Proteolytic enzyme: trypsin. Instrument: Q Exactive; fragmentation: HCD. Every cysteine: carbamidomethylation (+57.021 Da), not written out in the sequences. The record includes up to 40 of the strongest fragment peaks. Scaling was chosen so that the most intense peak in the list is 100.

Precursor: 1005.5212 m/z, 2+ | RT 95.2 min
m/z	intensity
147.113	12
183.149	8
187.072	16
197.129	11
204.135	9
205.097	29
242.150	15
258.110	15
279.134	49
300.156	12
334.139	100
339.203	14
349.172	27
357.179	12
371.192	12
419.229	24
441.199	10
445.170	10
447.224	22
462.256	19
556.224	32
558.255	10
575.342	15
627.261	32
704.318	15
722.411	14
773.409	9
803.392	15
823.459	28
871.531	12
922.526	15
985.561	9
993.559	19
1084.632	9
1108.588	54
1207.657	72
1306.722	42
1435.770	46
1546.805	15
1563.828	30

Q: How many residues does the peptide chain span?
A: Residue count: 18.

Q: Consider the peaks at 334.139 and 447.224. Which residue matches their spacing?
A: The residue mass of leucine or isoleucine (L/I) is 113.084, which matches the gap of 113.085.

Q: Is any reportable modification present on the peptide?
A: None to report.

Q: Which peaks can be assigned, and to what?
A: 334.139 (b3) | 1207.657 (y11) | 1108.588 (y10) | 1435.770 (y13) | 1306.722 (y12) | 1563.828 (y14) | 205.097 (b2) | 823.459 (y7) | 349.172 (y3) | 419.229 (a4) | 447.224 (b4) | 462.256 (y4) | 993.559 (y9) | 187.072 (internal GE) | 803.392 (b7) | 258.110 (internal QE) | 704.318 (b6) | 242.150 (internal IQ) | 575.342 (y5) | 922.526 (y8) | 1546.805 (y14-NH3) | 722.411 (y6) | 357.179 (internal QEV) | 300.156 (internal GEI) | 371.192 (internal EIQ) | 147.113 (y1) | 558.255 (b5-NH3) | 773.409 (y14-H2O++)

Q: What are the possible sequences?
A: FGEIQEVVDAVTFLISDK (confidence 99%)

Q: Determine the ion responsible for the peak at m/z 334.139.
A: What appears at m/z 334.139 is b3, namely the first 3 residues (FGE), charge 1+.

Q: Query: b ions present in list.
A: b2, b3, b4, b6 and b7.

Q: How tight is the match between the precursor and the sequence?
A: Against the calculated m/z of 1005.5251, the error is -3.9 ppm.

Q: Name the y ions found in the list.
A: y1, y3, y4, y5, y6, y7, y8, y9, y10, y11, y12, y13 and y14.